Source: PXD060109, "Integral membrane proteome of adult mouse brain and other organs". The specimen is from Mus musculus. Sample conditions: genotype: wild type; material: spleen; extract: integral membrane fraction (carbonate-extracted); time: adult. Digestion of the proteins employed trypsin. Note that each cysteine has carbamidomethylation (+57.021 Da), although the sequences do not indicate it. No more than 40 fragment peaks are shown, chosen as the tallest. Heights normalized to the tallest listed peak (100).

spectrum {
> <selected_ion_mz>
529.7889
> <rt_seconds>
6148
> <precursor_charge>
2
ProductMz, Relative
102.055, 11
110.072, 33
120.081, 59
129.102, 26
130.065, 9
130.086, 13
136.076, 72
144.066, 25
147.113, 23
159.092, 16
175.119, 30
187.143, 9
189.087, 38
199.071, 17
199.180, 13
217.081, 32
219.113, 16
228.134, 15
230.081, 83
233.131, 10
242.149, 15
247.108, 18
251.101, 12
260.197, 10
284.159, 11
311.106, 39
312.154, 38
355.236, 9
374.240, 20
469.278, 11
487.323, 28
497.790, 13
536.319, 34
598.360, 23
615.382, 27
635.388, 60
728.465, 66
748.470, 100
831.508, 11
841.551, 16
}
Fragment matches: immonium F at 120.081 | immonium Y at 136.076 | y1 at 175.119 | b2-CH4SO at 247.108 | b2 at 311.106 | precursor-CH4SO(2+) at 497.790 | y4 at 536.319 | y5 at 635.388 | y6 at 748.470 | y7-CH4SO at 831.508
Peptide candidates:
* YM(ox)IVLFTR (secure, 99%)
Error: +0.2 ppm
Bond coverage: 4 of 7
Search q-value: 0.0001
Precursor neutral mass: 1057.563 Da
Stretches of unproven order: Y1-M2, L5-T7
Further peaks fit a co-eluting peptide: DTILQLNLK, charge 2, m/z 529.32; its peaks: y1 at 147.113 | b2 at 217.081 | y2 at 260.197 | y3 at 374.240 | y4 at 487.323 | y5 at 615.382 | y6 at 728.465 | y7 at 841.551